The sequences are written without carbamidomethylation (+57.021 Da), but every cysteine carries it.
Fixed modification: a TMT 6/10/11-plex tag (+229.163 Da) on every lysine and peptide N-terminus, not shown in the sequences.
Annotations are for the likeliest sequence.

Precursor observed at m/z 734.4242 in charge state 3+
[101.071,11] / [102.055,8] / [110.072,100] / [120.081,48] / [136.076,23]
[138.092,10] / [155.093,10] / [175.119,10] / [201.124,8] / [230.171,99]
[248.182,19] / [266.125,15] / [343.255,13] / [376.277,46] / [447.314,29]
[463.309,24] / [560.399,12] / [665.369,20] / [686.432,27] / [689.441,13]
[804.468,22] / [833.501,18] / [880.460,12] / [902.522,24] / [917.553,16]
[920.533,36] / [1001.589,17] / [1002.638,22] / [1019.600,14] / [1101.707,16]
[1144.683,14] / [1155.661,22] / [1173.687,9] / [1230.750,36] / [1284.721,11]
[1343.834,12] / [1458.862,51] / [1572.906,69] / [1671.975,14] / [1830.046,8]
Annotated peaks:
  376.277 y1
  447.314 y2
  560.399 y3
  689.441 y4
  804.468 y5
  917.553 y6
  343.255 b1
  686.432 b4
  833.501 b5
  920.533 b6
  1019.600 b7
  1284.721 b9
  902.522 b6-H2O
  1001.589 b7-H2O
  266.125 internal HQ
  101.071 immonium Q
  102.055 immonium E
  110.072 immonium H
  120.081 immonium F
  230.171 intact tag
Possible identities: {"LTELFSVHQIDELAK": "firm, 99%"}
Elemental formula: C95[13C]8H167N21[15N]2O29
Calculated mass: 2200.2509 Da
Intensity explained: 59%
Backbone bonds with an ion: 11 of 14
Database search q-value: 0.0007
From protein: Keratinocyte differentiation factor 1 (KDF1, Q8NAX2)
Protein positions: 247-261
Organism: Homo sapiens
Precursor neutral mass: 2200.251 Da

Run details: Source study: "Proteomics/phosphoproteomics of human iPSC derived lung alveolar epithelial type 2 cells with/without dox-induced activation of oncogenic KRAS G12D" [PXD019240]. Species sampled: Homo sapiens. Recorded for this sample: strain: iPSC line with NKX2-1 GFP and SFTPC tdTomato reporters; material: iPSC-derived alveolar epithelial type 2 cells; genotype: doxycycline-inducible KRAS G12D in AAVS1; extract: whole proteome; tmt mix: doxycycline vs vehicle. The protein sample was treated with trypsin for digestion. Acquisition was done on Q Exactive HF-X. Fragments with a clear isotope pattern were recalculated as singly charged ions.